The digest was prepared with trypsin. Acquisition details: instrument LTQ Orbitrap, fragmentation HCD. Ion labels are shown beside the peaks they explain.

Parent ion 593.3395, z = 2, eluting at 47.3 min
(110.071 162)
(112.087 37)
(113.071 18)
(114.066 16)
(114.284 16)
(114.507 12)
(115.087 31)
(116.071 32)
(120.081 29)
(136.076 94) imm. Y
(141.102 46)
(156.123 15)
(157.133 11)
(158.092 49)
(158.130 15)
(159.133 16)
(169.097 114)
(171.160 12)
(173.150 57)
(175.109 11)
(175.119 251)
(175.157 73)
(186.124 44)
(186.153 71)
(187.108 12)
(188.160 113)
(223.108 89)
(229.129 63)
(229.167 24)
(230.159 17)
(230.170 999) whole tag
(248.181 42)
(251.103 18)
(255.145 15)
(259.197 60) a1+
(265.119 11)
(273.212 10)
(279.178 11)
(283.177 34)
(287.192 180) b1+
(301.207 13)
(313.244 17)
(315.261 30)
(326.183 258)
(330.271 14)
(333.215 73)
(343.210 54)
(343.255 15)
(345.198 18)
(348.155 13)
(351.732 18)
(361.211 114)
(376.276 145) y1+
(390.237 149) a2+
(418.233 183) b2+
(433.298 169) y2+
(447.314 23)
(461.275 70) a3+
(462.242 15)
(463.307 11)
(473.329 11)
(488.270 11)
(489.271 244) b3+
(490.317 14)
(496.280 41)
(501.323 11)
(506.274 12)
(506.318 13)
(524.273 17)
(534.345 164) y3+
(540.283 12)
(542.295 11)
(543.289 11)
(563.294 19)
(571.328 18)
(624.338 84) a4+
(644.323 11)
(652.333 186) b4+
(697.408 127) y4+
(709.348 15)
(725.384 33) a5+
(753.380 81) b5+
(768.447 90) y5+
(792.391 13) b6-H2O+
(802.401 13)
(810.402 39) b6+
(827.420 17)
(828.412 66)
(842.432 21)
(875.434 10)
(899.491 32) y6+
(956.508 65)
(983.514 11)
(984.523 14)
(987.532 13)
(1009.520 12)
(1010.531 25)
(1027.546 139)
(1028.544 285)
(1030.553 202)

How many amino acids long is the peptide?
7 residues.

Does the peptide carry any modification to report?
Yes (a TMT 6/10/11-plex tag on the N-terminus and a TMT 6/10/11-plex tag on K7).

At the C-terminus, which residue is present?
Lysine [K].

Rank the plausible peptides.
(tmt)-GMAYTGK(tmt) - 99%